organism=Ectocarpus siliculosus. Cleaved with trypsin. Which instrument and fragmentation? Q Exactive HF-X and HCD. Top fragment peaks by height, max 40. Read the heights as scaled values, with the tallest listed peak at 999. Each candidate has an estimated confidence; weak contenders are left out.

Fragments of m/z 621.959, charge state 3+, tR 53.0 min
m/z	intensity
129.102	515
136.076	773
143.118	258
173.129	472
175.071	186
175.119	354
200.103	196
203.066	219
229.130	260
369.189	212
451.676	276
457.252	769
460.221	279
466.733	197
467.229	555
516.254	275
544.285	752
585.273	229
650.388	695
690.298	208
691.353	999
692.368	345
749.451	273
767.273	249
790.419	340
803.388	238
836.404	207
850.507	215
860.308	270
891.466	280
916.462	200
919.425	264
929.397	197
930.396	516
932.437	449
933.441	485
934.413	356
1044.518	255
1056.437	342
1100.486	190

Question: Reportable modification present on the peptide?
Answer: No.

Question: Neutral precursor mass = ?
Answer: Take the m/z, subtract 1.00728, multiply what remains by 3, and you get 1862.855 Da.

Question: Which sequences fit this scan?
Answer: DSNYDHQITVFSPQGR, 0.99

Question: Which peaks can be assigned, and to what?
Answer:
691.353  y6+
136.076  Imm-Y
457.252  y4+
544.285  y5+
932.437  p++
175.119  y1+
1056.437  b9-H2O+
790.419  y7+
891.466  y8+
460.221  internal FSPQ
229.130  y4++
203.066  b2+
175.071  a2+